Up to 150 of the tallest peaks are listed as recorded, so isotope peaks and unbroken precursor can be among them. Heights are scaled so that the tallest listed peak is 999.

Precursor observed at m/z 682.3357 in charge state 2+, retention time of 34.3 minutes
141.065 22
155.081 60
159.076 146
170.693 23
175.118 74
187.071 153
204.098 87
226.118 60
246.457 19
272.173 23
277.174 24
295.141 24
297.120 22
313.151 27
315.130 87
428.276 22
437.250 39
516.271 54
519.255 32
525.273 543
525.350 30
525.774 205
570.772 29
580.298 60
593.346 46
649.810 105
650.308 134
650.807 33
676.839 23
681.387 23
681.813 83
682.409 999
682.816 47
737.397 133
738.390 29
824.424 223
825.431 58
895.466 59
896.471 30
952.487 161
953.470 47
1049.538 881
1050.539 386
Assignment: DAQPGASGSGVYVR, probability 99%
PTMs: none
Calculated monoisotopic mass: 1362.6528 Da
Mass error: +3.0 ppm
Bonds covered: 9 of 13
Species: Mus musculus
Ion assignments:
155.081: int. PG
159.076: a(2)
175.118: y(1)
187.071: b(2)
226.118: int. QP
297.120: b(3)-H2O
313.151: int. PGAS
315.130: b(3)
437.250: y(3)
516.271: y(11)-H2O²⁺
525.273: y(11)²⁺
525.774: y(11)²⁺ 13C
580.298: y(12)-H2O²⁺
593.346: y(5)
737.397: y(7)
824.424: y(8)
825.431: y(8) 13C
895.466: y(9)
896.471: y(9) 13C
952.487: y(10)
1049.538: y(11)
1050.539: y(11) 13C

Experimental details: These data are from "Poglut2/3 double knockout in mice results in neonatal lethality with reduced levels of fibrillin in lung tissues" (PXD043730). Source species: Mus musculus. For digestion, trypsin was used. Acquired on Q Exactive with HCD.